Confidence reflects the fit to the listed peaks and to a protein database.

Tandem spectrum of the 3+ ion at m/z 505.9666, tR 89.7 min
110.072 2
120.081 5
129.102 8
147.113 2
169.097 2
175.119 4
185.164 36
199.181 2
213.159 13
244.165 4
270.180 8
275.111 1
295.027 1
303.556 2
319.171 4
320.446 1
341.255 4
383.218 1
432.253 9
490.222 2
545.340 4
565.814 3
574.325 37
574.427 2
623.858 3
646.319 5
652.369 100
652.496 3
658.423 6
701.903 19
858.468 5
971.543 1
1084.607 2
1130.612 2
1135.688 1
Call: LVGVPAALDLIISGR + a sodium ion in place of a proton (+21.982 Da) (site open)
Confidence in the match: 0.90
Protein match: Peroxisomal bifunctional enzyme (EHHADH, A0AAA9SND8)
Species: Bos taurus
Assigned peaks: {"y1 +R": 175.119, "y3 +SG": 319.171, "y4 +I": 432.253, "y5 +I": 545.340, "y6 +L": 658.423, "y11(2+)": 574.325, "y12(2+) +V": 623.858, "y13(2+) +G": 652.369, "y14(2+) +V": 701.903, "b2 +LV": 213.159, "b3 +G": 270.180, "b9": 858.468, "b10 +L": 971.543, "y11-NH3": 1130.612, "y11-NH3(2+)": 565.814, "a2": 185.164, "internal-PA": 169.097}

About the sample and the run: The analysed material came from Bos taurus. Conditions of this sample: strain: German Holstein; material: kidney cortex and medulla; medium: total mixed ration, 15% crude protein. Proteolysis: trypsin. Acquisition instrument: Q Exactive HF.